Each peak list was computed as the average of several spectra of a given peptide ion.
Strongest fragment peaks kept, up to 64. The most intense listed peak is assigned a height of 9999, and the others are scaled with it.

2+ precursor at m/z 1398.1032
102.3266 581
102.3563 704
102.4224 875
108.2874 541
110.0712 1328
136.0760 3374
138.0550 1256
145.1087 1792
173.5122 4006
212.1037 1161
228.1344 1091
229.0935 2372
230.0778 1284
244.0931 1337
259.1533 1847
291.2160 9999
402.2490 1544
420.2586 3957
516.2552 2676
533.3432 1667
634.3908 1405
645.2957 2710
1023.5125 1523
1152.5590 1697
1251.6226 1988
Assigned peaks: y1 291.22; y2 420.26; y3 533.34; y4 634.39; y7 1023.51; y8 1152.56; y9 1251.62; b1 259.15; b3 516.26; b4 645.30; y2-H2O 402.25; cleaved tag 145.11
Likeliest peptide: [iTRAQ4plex]-NQEEGS[Phospho]TNC[Carbamidomethyl]SNVVEEEMTLEK[iTRAQ4plex] - about even, 50% or [iTRAQ4plex]-NQEEGSTNC[Carbamidomethyl]S[Phospho]NVVEEEMTLEK[iTRAQ4plex] - less likely, 30% or [iTRAQ4plex]-NQEEGST[Phospho]NC[Carbamidomethyl]SNVVEEEMTLEK[iTRAQ4plex] - less likely, 20%
Same sequence; the site is what is uncertain.

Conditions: Origin (species): Plasmodium falciparum. Fragmentation was carried out by HCD.